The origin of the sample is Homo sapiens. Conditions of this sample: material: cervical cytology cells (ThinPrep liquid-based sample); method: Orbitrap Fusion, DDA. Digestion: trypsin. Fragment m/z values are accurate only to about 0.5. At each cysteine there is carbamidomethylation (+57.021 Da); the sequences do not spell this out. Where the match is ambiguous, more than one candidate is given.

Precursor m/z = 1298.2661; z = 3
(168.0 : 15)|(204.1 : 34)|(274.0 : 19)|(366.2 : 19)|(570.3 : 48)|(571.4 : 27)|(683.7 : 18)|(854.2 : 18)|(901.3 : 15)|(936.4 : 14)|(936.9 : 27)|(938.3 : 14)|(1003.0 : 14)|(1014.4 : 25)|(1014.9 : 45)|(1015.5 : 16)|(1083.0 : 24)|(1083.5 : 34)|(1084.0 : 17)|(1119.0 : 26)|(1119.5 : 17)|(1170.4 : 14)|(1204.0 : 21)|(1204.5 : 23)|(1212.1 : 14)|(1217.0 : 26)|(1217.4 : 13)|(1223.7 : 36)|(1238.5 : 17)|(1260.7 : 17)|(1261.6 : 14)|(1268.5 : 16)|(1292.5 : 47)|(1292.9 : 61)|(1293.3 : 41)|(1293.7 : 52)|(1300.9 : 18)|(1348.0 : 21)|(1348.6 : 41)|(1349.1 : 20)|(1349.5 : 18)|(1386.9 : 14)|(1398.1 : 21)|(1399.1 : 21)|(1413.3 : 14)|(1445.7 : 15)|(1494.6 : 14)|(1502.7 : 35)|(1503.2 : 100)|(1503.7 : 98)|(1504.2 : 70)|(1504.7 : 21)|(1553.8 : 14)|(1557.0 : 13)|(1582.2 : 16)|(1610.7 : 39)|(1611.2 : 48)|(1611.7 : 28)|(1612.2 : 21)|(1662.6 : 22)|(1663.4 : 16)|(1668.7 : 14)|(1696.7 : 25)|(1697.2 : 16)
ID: GGICNGDGGTPLVCEGLAHGVASFSLGPCGRGPDFFTR (high, 90%)
Molecular formula: C166H254N50O53S3
Calculated monoisotopic mass: 3891.7879 Da
Precursor mass error: -2.9 ppm
Bonds covered: 13 of 37
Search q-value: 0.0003
Protein match: Azurocidin (AZU1, P20160)
Location: 194-231
Taxon: Homo sapiens
Precursor neutral mass: 3891.776 Da
Fragment ions:
| m/z | ion |
|---|---|
| 366.2 | b8²⁺ |
| 570.3 | y4 |
| 936.4 | y17²⁺ |
| 1014.9 | y19²⁺ |
| 1083.5 | y20²⁺ |
| 1119.0 | y21²⁺ |
| 1204.0 | y23²⁺ |
| 1268.5 | y24²⁺ |
| 1292.9 | b27²⁺ |
| 1348.6 | y25²⁺ |
| 1398.1 | y26²⁺ |
| 1503.2 | y28²⁺ |
| 1582.2 | y30²⁺ |
| 1610.7 | y31²⁺ |
| 1662.6 | b34²⁺ |
| 1696.7 | y33²⁺ or y15-NH3 |